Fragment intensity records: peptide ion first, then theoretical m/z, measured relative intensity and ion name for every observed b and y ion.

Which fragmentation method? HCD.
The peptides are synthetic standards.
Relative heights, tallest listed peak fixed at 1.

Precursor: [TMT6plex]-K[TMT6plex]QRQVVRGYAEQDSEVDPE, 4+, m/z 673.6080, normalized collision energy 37
148.060 (0.13) "y1"
245.113 (1.00) "y2"
360.140 (0.11) "y3"
436.298 (0.01) "b3^2"
549.007 (0.01) "b10^3"
587.428 (0.01) "b1"
592.021 (0.09) "b11^3"
634.707 (0.04) "b12^3"
673.050 (0.52) "b13^3"
677.446 (0.02) "b7^2"
702.060 (0.10) "b14^3"
745.075 (0.35) "b15^3"
778.097 (0.05) "b16^3"
816.440 (0.43) "b17^3"
887.528 (0.02) "b11^2"
1009.071 (0.04) "b13^2"
1052.587 (0.01) "b14^2"
1117.108 (0.04) "b15^2"

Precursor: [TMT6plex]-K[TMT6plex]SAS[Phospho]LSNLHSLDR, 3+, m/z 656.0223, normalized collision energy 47
175.119 (1.00) "y1"
290.146 (0.07) "y2"
294.218 (0.12) "b1^2"
314.164 (0.03) "y5^2"
337.734 (0.17) "b2^2"
373.252 (0.11) "b3^2"
403.230 (0.06) "y3"
490.262 (0.26) "y4"
587.428 (0.11) "b1"
627.321 (0.20) "y5"
740.405 (0.06) "y6"
745.497 (0.04) "b3"
854.448 (0.02) "y7"
941.480 (0.06) "y8"

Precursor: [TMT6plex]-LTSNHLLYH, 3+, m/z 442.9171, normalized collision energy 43
156.077 (1.00) "y1"
319.140 (0.15) "y2"
343.254 (0.23) "b1"
391.722 (0.06) "b5^2"
432.224 (0.03) "y3"
444.302 (0.18) "b2"
531.334 (0.20) "b3"
545.308 (0.02) "y4"
645.377 (0.53) "b4"
782.436 (0.03) "b5"

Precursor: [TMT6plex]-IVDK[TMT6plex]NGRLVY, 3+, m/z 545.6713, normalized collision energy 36
182.081 (0.31) "y1"
343.254 (0.35) "b1"
442.323 (0.15) "b2"
457.807 (0.22) "b4^2"
514.829 (0.16) "b5^2"
539.832 (1.00) "y7^2"
543.340 (0.27) "b6^2"
557.350 (0.64) "b3"
597.346 (0.16) "y8^2"
607.356 (0.13) "y5"
646.880 (0.36) "y9^2"
721.399 (0.11) "y6"
1292.752 (0.07) "y9"

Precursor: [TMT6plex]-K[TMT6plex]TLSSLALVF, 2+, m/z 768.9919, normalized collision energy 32
265.155 (0.03) "y2"
488.316 (0.06) "b5^2"
544.858 (0.22) "b6^2"
580.376 (1.00) "b7^2"
636.918 (0.87) "b8^2"
686.452 (0.28) "b9^2"
888.592 (0.01) "b4"
975.624 (0.03) "b5"
1088.708 (0.03) "b6"
1159.745 (0.08) "b7"
1272.829 (0.05) "b8"

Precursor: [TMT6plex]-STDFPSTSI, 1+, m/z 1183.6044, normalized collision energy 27
317.202 (0.05) "b1"
418.250 (0.09) "b2"
504.266 (0.11) "y5"
533.277 (1.00) "b3"
651.335 (0.08) "y6"
680.345 (0.95) "b4"
777.398 (0.07) "b5"
864.430 (0.10) "b6"
867.409 (0.02) "y8"
965.478 (0.21) "b7"
1052.510 (0.15) "b8"

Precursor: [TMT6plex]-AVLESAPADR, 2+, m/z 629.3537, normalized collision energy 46
175.119 (1.00) "y1"
290.146 (0.05) "y2"
301.207 (0.62) "b1"
361.183 (0.02) "y3"
400.276 (0.48) "b2"
458.236 (0.20) "y4"
513.360 (0.27) "b3"
529.273 (0.07) "y5"
616.305 (0.19) "y6"
642.402 (0.36) "b4"
729.434 (0.26) "b5"
745.348 (0.06) "y7"
800.472 (0.07) "b6"
858.432 (0.08) "y8"
957.500 (0.06) "y9"

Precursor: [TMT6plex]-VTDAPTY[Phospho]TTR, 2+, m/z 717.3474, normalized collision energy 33
175.119 (0.23) "y1"
276.167 (0.06) "y2"
329.239 (0.35) "b1"
377.214 (0.03) "y3"
430.286 (0.10) "b2"
545.313 (1.00) "b3"
616.350 (0.29) "b4"
620.244 (0.01) "y4"
713.403 (0.02) "b5"
814.451 (0.07) "b6"
818.344 (0.19) "y6"
889.382 (0.79) "y7"
1004.408 (0.06) "y8"
1057.480 (0.03) "b7"
1105.456 (0.24) "y9"
1158.528 (0.03) "b8"
1259.576 (0.05) "b9"

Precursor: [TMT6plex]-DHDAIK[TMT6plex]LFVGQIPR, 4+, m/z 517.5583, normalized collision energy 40
175.119 (0.12) "y1"
241.632 (0.30) "b2^2"
272.172 (0.17) "y2"
299.145 (1.00) "b3^2"
334.664 (0.57) "b4^2"
345.197 (0.15) "b1"
380.226 (0.64) "b6^3"
385.256 (0.07) "y3"
391.206 (0.05) "b5^2"
417.920 (0.03) "b7^3"
482.256 (0.14) "b2"
513.314 (0.05) "y4"
569.835 (0.29) "b6^2"
570.336 (0.66) "y5"
597.283 (0.23) "b3"
626.377 (0.11) "b7^2"
643.911 (0.15) "y9^2"
668.320 (0.27) "b4"
669.404 (0.29) "y6"
699.911 (0.04) "b8^2"
700.453 (0.07) "y10^2"
735.972 (0.04) "y11^2"
781.404 (0.03) "b5"
816.473 (0.15) "y7"
929.557 (0.08) "y8"

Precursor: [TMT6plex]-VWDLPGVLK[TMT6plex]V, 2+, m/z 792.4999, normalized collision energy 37
329.239 (0.45) "b1"
421.289 (0.02) "y6^2"
475.344 (0.19) "y2"
515.318 (0.11) "b2"
588.428 (0.18) "y3"
630.345 (1.00) "b3"
733.960 (0.10) "b9^2"
743.429 (0.34) "b4"
840.482 (0.03) "b5"
841.571 (0.59) "y6"
897.503 (0.05) "b6"
954.655 (0.25) "y7"
996.572 (0.07) "b7"
1069.682 (0.07) "y8"
1109.656 (0.03) "b8"
1255.761 (0.12) "y9"